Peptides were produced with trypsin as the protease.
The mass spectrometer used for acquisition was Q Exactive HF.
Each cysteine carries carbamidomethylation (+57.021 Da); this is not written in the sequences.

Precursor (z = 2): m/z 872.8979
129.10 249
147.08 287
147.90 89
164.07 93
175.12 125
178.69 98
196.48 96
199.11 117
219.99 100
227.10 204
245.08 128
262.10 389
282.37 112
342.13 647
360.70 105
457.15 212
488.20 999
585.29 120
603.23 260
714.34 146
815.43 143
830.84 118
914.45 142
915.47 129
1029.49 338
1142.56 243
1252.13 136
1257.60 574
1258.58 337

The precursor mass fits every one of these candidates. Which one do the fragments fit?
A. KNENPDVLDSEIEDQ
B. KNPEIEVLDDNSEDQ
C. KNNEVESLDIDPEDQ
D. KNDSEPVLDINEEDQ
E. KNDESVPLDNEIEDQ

Select C (KNNEVESLDIDPEDQ). In terms of matched b and y ions, the counts are 2 for A, 2 for B, 10 for C, 2 for D and 3 for E.

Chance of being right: 0.99
Marked peaks:
y(1)	147.08
int PE-CO	199.11
int PE	227.10
y(2)-NH3	245.08
y(2)	262.10
int DPE	342.13
int DPED	457.15
y(4)	488.20
b(5)	585.29
y(5)	603.23
b(6)	714.34
b(8)	914.45
b(9)	1029.49
b(10)	1142.56
b(11)	1257.60